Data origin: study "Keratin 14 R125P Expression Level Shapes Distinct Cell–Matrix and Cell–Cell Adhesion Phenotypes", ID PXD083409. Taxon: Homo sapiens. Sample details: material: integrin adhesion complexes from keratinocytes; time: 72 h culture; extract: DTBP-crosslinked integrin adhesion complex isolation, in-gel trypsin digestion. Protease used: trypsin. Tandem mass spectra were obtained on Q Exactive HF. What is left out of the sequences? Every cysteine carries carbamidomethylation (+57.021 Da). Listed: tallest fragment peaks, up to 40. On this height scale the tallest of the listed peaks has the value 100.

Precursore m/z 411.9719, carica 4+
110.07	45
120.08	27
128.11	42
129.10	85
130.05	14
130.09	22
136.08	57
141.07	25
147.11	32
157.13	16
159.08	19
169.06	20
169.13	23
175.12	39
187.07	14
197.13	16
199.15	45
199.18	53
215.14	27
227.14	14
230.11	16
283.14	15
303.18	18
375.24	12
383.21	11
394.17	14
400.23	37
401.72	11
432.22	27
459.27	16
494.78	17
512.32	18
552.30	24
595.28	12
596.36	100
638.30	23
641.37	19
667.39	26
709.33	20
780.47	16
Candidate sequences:
* LLEGEDAHLTQYKK	90%
Formula: C73H117N19O24
Calculated mass: 1643.8519 Da
Error: +4.0 ppm
Share of listed intensity explained: 36%
Cleavages seen: 6 of 13
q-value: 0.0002
Protein: Keratin, type I cytoskeletal 17 (KRT17, Q04695)
Species: Homo sapiens
Observed mass: 1643.858 Da
Stretches of unproven order: L1-E5, T10-K13
Assigned peaks: 110.07 -> imm H, 129.10 -> y1-H2O, 130.09 -> y1-NH3, 136.08 -> imm Y, 147.11 -> y1, 199.18 -> a2, 459.27 -> y7(2+), 494.78 -> y8(2+), 552.30 -> y9(2+), 667.39 -> y5, 780.47 -> y6